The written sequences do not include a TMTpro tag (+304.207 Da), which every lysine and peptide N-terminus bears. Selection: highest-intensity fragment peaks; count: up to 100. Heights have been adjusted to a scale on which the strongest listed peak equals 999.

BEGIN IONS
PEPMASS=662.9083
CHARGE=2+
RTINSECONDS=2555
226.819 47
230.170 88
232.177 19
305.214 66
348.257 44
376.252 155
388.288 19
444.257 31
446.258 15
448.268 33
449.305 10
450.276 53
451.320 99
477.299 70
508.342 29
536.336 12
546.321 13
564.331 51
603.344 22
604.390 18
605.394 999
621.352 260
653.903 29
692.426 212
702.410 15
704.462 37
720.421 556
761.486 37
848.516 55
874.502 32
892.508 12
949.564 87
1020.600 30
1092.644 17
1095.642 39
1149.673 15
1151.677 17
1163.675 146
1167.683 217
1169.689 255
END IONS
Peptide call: ATSGVPGK
Confidence in the match: 99%
Alternatives: none in contention
Modified residues: only the fixed ones
Chemical formula: C46[13C]14H103N11[15N]4O17
Monoisotopic mass: 1323.8007 Da
Mass error: +1.0 ppm
Order not fixed by the main ion series: none
Interpreted peaks:
* 305.214 = cleaved tag
* 348.257 = a1
* 376.252 = b1
* 449.305 = a2
* 451.320 = y1
* 477.299 = b2
* 508.342 = y2
* 536.336 = a3
* 546.321 = b3-H2O
* 564.331 = b3
* 603.344 = b4-H2O
* 605.394 = y3
* 621.352 = b4
* 653.903 = parent-H2O++
* 692.426 = a5
* 702.410 = b5-H2O
* 704.462 = y4
* 720.421 = b5
* 761.486 = y5
* 848.516 = y6
* 874.502 = b7
* 949.564 = y7

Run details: The digestion used trypsin. Measured on Orbitrap Fusion Lumos.